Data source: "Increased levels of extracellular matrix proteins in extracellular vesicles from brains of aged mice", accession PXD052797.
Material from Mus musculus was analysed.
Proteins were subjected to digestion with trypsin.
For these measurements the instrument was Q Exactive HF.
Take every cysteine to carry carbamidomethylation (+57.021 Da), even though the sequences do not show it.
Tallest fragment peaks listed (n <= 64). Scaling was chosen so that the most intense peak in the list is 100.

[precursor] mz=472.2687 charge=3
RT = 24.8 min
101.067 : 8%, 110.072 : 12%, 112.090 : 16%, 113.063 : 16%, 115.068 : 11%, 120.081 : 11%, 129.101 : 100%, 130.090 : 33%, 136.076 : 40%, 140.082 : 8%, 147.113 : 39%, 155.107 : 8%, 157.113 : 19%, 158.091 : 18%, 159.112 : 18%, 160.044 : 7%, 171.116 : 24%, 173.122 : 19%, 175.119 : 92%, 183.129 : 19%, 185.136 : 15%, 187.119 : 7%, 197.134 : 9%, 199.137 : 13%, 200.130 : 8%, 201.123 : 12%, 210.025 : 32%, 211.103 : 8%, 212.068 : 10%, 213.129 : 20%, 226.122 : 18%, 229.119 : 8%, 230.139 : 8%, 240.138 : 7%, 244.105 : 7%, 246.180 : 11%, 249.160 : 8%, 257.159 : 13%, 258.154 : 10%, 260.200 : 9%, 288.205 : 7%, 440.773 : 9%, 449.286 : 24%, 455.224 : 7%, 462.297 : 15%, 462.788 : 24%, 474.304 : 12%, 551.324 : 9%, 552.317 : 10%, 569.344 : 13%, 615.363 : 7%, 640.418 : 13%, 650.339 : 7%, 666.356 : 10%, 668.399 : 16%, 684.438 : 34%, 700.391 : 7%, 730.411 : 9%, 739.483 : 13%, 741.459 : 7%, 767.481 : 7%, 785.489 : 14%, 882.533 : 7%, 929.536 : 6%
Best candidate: IGSVEAKDQVAAVK 0.90
PTMs: none | Monoisotopic mass: 1413.7827 Da | Precursor error: +1.1 ppm | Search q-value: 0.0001 | Source protein: Inactive dipeptidyl peptidase 10 (Dpp10, Q6NXK7) | Protein positions: 620-633 | Organism: Mus musculus | Order taken from the database: I1-E5, A6-K7, D8-A11
What each peak is:
y1-H2O	129.101
y1	147.113
y3²⁺	159.112
y2	246.180
y7	730.411
y9	929.536